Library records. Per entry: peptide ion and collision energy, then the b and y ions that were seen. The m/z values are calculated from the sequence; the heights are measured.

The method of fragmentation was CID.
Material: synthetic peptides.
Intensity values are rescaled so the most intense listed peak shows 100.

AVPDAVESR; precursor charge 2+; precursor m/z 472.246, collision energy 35
171.113 3 b2
175.119 1 y1
262.151 1 y2
268.166 1 b3
383.193 1 b4
387.193 100 y7^2
391.194 1 y3
436.727 1 y8^2
454.230 1 b5
490.262 1 y4
553.298 1 b6
561.299 1 y5
676.326 1 y6
682.341 1 b7
769.373 1 b8
773.379 18 y7

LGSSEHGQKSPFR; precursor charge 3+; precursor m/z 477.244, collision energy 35
171.113 6 b2
175.119 2 y1
210.124 1 y3^2
253.640 2 y4^2
258.145 2 b3
306.143 1 b6^2
317.687 2 y5^2
322.187 1 y2
334.654 1 b7^2
345.177 1 b4
381.716 1 y6^2
398.683 2 b8^2
410.227 8 y7^2
419.240 12 y3
462.730 7 b9^2
474.219 1 b5
506.246 16 b10^2
506.272 16 y4
543.278 7 y9^2
586.794 31 y10^2
611.278 2 b6
628.307 3 b12^2
630.310 100 y11^2
634.367 3 y5
658.821 82 y12^2
668.300 1 b7
762.426 1 y6
796.358 2 b8
819.447 1 y7
924.453 1 b9
956.506 1 y8
1011.485 1 b10
1085.549 1 y9

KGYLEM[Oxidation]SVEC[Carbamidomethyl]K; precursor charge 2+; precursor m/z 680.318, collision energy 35
296.160 1 b5^2
307.143 65 y2
349.187 4 b3
385.165 1 y6^2
413.194 1 b7^2
436.186 13 y3
449.686 1 y7^2
462.271 13 b4
506.228 5 y8^2
527.250 3 b9^2
535.254 7 y4
587.760 6 y9^2
591.314 21 b5
607.265 2 b10^2
616.270 25 y10^2
622.286 22 y5
738.349 10 b6
769.322 21 y6
825.381 4 b7
898.365 31 y7
924.450 26 b8
1011.449 19 y8
1053.492 100 b9
1174.512 12 y9
1213.523 25 b10
1231.533 67 y10

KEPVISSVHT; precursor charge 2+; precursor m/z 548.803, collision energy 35
257.124 6 y2
258.145 8 b2
284.179 1 b5^2
322.174 1 y6^2
355.198 1 b3
356.193 1 y3
371.211 3 b7^2
371.708 2 y7^2
420.235 23 y8^2
420.745 23 b8^2
443.225 62 y4
454.266 4 b4
484.756 3 y9^2
489.274 50 b9^2
530.257 29 y5
567.350 7 b5
643.341 14 y6
654.382 3 b6
741.414 4 b7
742.409 5 y7
839.462 100 y8
840.483 59 b8
968.505 18 y9
977.541 1 b9

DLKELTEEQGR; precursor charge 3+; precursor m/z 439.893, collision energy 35
175.119 3 y1
179.110 1 b3^2
180.603 2 y3^2
229.118 27 b2
232.140 29 y2
245.124 8 y4^2
309.646 19 y5^2
350.697 41 b6^2
357.213 3 b3
360.170 79 y6^2
360.199 79 y3
415.219 31 b7^2
416.712 3 y7^2
479.740 29 b8^2
481.233 5 y8^2
486.256 2 b4
489.242 74 y4
543.769 17 b9^2
545.280 100 y9^2
572.280 2 b10^2
599.340 27 b5
618.284 35 y5
700.388 23 b6
719.332 2 y6
829.430 10 b7
832.416 1 y7
958.473 2 b8
961.458 1 y8

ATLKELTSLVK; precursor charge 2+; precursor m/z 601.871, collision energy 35
173.092 1 b2
246.181 9 y2
272.160 1 b5^2
274.176 1 y5^2
286.176 1 b3
359.265 3 y3
379.226 1 b7^2
395.239 1 y7^2
414.271 4 b4
422.742 1 b8^2
446.297 13 y4
459.287 21 y8^2
479.284 1 b9^2
515.829 45 y9^2
528.819 2 b10^2
543.314 11 b5
547.345 20 y5
566.353 18 y10^2
656.398 7 b6
660.429 35 y6
757.445 6 b7
789.472 100 y7
844.477 9 b8
917.567 34 y8
957.562 16 b9
1030.651 10 y9
1056.630 17 b10
1131.698 1 y10

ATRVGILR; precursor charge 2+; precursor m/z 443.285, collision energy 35
173.092 7 b2
175.119 56 y1
243.145 1 b5^2
279.192 1 y5^2
288.203 10 y2
299.687 1 b6^2
329.193 22 b3
356.229 2 b7^2
357.243 14 y6^2
401.287 7 y3
407.767 7 y7^2
428.262 7 b4
458.309 57 y4
485.283 5 b5
557.377 77 y5
598.367 50 b6
711.451 100 b7
814.526 1 y7